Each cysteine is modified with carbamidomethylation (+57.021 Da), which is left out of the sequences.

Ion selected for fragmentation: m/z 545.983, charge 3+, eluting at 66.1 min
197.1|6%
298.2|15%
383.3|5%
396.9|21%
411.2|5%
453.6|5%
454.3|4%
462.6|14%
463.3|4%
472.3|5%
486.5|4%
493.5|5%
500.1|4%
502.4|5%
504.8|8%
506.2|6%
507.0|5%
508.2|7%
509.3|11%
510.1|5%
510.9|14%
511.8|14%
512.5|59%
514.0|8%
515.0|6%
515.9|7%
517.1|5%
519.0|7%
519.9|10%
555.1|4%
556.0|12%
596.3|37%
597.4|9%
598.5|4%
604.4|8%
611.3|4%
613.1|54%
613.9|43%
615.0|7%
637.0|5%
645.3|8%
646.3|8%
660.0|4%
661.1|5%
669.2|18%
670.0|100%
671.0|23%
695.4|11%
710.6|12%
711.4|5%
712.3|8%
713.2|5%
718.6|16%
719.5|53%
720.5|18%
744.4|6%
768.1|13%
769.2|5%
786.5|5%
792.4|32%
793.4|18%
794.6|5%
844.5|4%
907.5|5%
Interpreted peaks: 509.3 (y4), 596.3 (y5 +S), 695.4 (y6 +V), 792.4 (y7 +P), 396.9 (y7++), 556.0 (y10++ +ADK[+4.0251]), 613.1 (y11++ +D), 670.0 (y12++ +I), 719.5 (y13++ +V), 768.1 (y14++ +P), 512.5 (y14+++), 298.2 (b3 +TPV), 411.2 (b4 +I), 712.3 (b7 +DAD), 844.5 (b8 +K[+4.0251]), 604.4 (y11-H2O++), 710.6 (y13-H2O++), 510.1 (y4 isotope), 713.2 (b7 isotope), 793.4 (y7 isotope)
Sequence: TPVIDADK[+4.0251]PVSSQLR[+6.0201], almost certain, 99%
Molecular formula: C64[13C]6H116[2H]4N20O24
Measured neutral mass: 1634.927 Da
Residues whose order the peaks leave open: A6-D7, S12-R15

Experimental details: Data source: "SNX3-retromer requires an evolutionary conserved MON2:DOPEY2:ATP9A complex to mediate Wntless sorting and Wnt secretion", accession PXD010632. Source organism: Homo sapiens. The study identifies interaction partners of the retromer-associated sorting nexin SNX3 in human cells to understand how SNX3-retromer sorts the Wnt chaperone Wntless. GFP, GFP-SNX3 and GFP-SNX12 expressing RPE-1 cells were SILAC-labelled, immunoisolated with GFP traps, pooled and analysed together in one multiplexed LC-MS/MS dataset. Sample details: strain: RPE-1; material: cell lysate; extract: GFP nanotrap immunoprecipitation; silac channels: GFP (light), GFP-SNX3 (medium), GFP-SNX12 (heavy). Proteins were digested with trypsin. Instrument = LTQ Orbitrap Velos; fragmentation = CID. Expect fragment mass errors of up to 0.5 m/z.